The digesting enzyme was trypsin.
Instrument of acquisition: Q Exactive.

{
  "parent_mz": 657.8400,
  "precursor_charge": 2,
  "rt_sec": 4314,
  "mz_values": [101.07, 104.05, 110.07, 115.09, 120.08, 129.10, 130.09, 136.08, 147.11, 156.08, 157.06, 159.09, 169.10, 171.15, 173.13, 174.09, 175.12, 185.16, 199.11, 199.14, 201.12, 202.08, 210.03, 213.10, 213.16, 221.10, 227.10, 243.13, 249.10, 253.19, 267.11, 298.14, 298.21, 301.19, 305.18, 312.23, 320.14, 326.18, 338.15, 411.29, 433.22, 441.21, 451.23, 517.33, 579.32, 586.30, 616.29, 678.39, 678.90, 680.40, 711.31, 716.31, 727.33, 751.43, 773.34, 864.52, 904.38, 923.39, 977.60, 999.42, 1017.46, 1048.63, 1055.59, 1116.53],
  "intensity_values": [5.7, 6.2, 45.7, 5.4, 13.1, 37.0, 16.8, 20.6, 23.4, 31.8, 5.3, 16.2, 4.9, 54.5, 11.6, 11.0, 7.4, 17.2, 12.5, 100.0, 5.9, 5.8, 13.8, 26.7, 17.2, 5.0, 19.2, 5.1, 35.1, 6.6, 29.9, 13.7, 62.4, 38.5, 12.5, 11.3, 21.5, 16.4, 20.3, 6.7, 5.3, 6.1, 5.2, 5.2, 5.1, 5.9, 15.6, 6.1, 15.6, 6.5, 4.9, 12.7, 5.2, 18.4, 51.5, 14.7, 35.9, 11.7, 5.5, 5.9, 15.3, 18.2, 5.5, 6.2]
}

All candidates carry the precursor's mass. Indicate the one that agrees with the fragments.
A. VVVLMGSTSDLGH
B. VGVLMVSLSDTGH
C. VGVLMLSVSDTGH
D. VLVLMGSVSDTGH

Candidate A: VVVLMGSTSDLGH. A count of matched b and y ions gives 12 for A, 3 for B, 2 for C and 4 for D.

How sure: 99%
Peak labels:
* 104.05 = imm(M)
* 110.07 = imm(H)
* 156.08 = y1
* 171.15 = a2
* 185.16 = int VL-CO
* 199.14 = b2
* 213.10 = y2
* 213.16 = int VL
* 298.21 = b3
* 312.23 = int VVL
* 326.18 = y3
* 411.29 = b4
* 441.21 = y4
* 716.31 = y7
* 773.34 = y8
* 904.38 = y9
* 1017.46 = y10
* 1116.53 = y11